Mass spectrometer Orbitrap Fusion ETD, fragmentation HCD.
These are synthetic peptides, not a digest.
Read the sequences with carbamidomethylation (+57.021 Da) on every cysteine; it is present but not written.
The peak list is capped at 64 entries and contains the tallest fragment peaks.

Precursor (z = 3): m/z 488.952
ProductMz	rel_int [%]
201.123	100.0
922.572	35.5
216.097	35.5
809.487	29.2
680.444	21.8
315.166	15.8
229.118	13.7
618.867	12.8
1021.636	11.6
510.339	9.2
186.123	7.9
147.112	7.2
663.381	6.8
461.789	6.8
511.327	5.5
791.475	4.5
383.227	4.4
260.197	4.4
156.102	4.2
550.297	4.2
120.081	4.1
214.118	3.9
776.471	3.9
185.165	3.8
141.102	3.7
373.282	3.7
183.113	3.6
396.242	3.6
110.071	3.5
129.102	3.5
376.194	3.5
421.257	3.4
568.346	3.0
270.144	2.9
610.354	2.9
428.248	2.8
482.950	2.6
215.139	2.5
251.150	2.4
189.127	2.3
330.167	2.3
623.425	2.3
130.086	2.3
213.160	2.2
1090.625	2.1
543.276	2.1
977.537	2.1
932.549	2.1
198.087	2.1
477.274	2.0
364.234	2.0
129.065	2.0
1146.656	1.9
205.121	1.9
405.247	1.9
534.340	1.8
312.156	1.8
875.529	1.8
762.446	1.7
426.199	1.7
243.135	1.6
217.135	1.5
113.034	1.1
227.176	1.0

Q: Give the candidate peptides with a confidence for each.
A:
1) DITNVLEGIHLIK: 99%

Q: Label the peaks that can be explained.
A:
imm. H: 110.071
y1-H2O: 129.102
y1-NH3: 130.086
y1: 147.112
internal-VL-CO: 185.165
internal-NV-CO: 186.123
internal-TN-H2O: 198.087
a2: 201.123
internal-VL: 213.160
internal-NV: 214.118
internal-IT: 215.139
internal-TN: 216.097
internal-LI: 227.176
b2: 229.118
internal-LE: 243.135
internal-IH: 251.150
y2: 260.197
b3-H2O: 312.156
internal-TNV: 315.166
b3: 330.167
internal-IHL: 364.234
y3: 373.282
y7-H2O^2: 396.242
y7^2: 405.247
internal-GIHL: 421.257
b4-H2O: 426.199
internal-ITNV: 428.248
y8^2: 461.789
precursor-H2O^3: 482.950
y4: 510.339
y9^2: 511.327
b5: 543.276
y10^2: 568.346
y11-NH3^2: 610.354
y11^2: 618.867
y5: 623.425
y6: 680.444
y7-H2O: 791.475
y7: 809.487
y8: 922.572
y9: 1021.636